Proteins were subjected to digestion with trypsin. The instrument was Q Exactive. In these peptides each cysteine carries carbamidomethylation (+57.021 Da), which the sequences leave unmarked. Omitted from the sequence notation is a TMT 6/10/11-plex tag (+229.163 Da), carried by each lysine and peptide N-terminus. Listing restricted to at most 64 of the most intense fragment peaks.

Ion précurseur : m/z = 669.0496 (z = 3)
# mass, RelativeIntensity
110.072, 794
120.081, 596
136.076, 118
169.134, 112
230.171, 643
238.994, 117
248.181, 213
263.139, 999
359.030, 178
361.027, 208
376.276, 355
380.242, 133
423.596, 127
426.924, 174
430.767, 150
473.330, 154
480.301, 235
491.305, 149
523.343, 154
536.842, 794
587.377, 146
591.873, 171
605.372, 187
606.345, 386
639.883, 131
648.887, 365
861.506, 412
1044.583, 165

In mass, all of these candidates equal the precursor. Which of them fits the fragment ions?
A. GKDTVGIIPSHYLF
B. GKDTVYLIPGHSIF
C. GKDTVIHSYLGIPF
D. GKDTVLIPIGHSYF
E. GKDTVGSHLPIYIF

Which one? C, GKDTVIHSYLGIPF. Looking at matched b and y ions, we get 3 for A, 3 for B, 7 for C, 4 for D and 3 for E.

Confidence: high
Annotated peaks:
| m/z | ion |
|---|---|
| 110.072 | immonium H |
| 120.081 | immonium F |
| 136.076 | immonium Y |
| 230.171 | intact tag |
| 263.139 | y2 |
| 380.242 | b3^2 |
| 430.767 | b4^2 |
| 480.301 | b5^2 |
| 536.842 | b6^2 |
| 605.372 | b7^2 |
| 639.883 | b8-H2O^2 |
| 648.887 | b8^2 |